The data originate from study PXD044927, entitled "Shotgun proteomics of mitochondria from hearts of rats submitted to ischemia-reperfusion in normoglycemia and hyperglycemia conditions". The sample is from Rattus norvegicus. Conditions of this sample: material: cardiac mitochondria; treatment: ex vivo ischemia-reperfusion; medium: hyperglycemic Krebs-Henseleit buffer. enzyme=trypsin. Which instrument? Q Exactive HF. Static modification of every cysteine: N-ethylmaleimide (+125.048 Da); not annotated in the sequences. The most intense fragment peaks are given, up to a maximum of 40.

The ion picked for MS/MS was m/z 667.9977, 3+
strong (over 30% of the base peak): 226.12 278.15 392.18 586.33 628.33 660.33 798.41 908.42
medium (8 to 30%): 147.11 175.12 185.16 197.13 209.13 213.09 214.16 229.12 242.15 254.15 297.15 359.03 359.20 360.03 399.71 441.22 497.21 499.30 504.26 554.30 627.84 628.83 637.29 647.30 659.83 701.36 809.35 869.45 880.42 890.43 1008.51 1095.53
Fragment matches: y1 = 175.12 | y5 = 499.30 | y6 = 586.33 | y7 = 701.36 | y8 = 798.41 | y8^2 = 399.71 | y9 = 869.45 | b6 = 497.21 | b10 = 809.35 | b11 = 908.42 | a11 = 880.42 | internal PAG = 226.12 | internal GVP = 254.15 | internal PQA = 297.15
Leading candidate: GSGTGHPGTGVPQAPDSPAGVR
Conf.: highly likely, 90%
Elemental formula: C83H132N28O30
Calculated monoisotopic mass: 2000.9664 Da
Error: +2.4 ppm
Explained intensity: 45%
Backbone bonds with an ion: 9 of 21
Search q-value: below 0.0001
Protein match: Beta-1-syntrophin (Sntb1, A6HRH8)
Location: 72-93
Observed mass: 2000.971 Da
Order not shown by the fragments: G1-H6, P7-G10, P12-Q13, P18-V21